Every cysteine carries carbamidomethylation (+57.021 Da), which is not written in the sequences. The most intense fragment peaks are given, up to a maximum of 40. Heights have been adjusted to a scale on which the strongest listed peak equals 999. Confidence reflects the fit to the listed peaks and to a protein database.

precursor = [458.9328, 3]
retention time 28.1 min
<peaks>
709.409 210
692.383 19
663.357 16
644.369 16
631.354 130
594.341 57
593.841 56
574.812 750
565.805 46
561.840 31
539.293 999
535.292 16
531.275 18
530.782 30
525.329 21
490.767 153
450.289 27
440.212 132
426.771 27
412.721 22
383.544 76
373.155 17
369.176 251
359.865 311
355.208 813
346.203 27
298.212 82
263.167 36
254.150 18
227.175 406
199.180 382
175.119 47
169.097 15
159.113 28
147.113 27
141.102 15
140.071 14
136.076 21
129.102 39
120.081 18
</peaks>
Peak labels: y10^2 = 539.29, y6^2 = 355.21, y11^2 = 574.81, b2 = 227.18, a2 = 199.18, y10^3 = 359.87, int. PGVD = 369.18, y6 = 709.41, y9^2 = 490.77, y12^2 = 631.35, b3 = 298.21, y11^3 = 383.54, y5-H2O = 594.34, y1 = 175.12, y11-H2O^2 = 565.81, y4^2 = 263.17, y10-NH3^2 = 530.78, y6-H2O^2 = 346.20, y7^2 = 412.72, y4 = 525.33, y6-NH3 = 692.38, int. PGV = 254.15, int. AP-CO = 141.10, int. AP = 169.10
Peptide candidates: {"LLAPGVDPSPPRR": 0.99}
Calculated monoisotopic mass: 1373.7779 Da
Intensity explained: 91%

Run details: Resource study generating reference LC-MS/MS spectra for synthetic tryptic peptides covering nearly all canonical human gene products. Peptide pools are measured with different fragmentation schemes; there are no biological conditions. MS2 fragmentation method: HCD. No biological sample was used; the peptides were synthesised.